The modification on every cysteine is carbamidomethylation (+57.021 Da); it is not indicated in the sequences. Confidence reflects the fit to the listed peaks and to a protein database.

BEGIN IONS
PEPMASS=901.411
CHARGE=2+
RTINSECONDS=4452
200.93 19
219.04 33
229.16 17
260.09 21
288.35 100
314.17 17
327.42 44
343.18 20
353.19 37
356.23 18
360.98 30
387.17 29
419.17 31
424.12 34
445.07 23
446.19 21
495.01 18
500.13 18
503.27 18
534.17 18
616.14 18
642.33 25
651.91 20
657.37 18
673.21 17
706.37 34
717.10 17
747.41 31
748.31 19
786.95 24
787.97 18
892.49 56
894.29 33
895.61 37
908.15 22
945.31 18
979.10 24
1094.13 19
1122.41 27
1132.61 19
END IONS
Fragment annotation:
  387.17 y3
  616.14 y5
  747.41 y6
  894.29 y7
  288.35 b2
  419.17 b3
  534.17 b4
  908.15 b7
  260.09 a2
  892.49 prec-H2O(2+)
  748.31 y6+i
Top hit: (+42.01)-MNMDFNLFMNDIVR [near certain, 99%]
Calculated monoisotopic mass: 1800.7997 Da
Cleavages seen: 7 of 13
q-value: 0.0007
From protein: Bacilliredoxin BrxB (brxB, P54534)
Taxon: Bacillus subtilis
Neutral mass: 1800.807 Da
Residues the ladder does not order: M1-N2, F5-L7, N10-D11, I12-R14

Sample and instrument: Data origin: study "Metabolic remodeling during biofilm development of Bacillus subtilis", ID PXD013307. Sample origin: Bacillus subtilis subsp. subtilis NCIB 3610 = ATCC 6051 = DSM 10. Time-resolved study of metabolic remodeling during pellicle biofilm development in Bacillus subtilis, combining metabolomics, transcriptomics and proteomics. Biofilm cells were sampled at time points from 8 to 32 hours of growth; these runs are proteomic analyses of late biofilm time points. Conditions of this sample: strain: NCIB 3610; material: pellicle biofilm cells; time: 28 h. Peptides were produced with trypsin as the protease. Precursor fragmentation: HCD. MS2 resolution: low (0.5 m/z tolerance).